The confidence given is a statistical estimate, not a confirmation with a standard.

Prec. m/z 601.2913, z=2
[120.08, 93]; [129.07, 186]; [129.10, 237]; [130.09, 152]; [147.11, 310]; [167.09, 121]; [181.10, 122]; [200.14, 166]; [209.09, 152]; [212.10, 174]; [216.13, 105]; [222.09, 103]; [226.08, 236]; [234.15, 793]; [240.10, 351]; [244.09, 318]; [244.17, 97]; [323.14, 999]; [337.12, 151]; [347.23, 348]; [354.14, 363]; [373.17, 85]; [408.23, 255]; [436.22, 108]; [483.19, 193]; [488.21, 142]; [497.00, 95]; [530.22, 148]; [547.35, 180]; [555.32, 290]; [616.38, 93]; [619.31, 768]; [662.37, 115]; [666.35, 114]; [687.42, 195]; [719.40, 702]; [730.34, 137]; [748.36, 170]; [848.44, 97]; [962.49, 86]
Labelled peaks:
y1: 147.11
y2: 234.15
y3: 347.23
y5: 547.35
y6: 662.37
y7: 719.40
y8: 848.44
b2: 240.10
b3: 354.14
b4: 483.19
y1-18: 129.10
y1-17: 130.09
y2-18: 216.13
b2-18: 222.09
b3-17: 337.12
a2: 212.10
NE-18 internal: 226.08
NE internal: 244.09
GDSI internal: 373.17
Likeliest peptide: (pyro)-QQNEGDSIISK, high
Chemical formula: C49H80N14O21
Theoretical neutral mass: 1200.5622 Da
Mass error: +4.8 ppm
Intensity explained: 52%
Protein match: Thyroid receptor-interacting protein 11 (TRIP11, Q15643)
Residues: 521-531
Measured neutral mass: 1200.568 Da
Order not shown by the fragments: Q1-Q2, S7-I8

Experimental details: Species sampled: Homo sapiens. Digestion was done with trypsin. Fragmentation was done with HCD.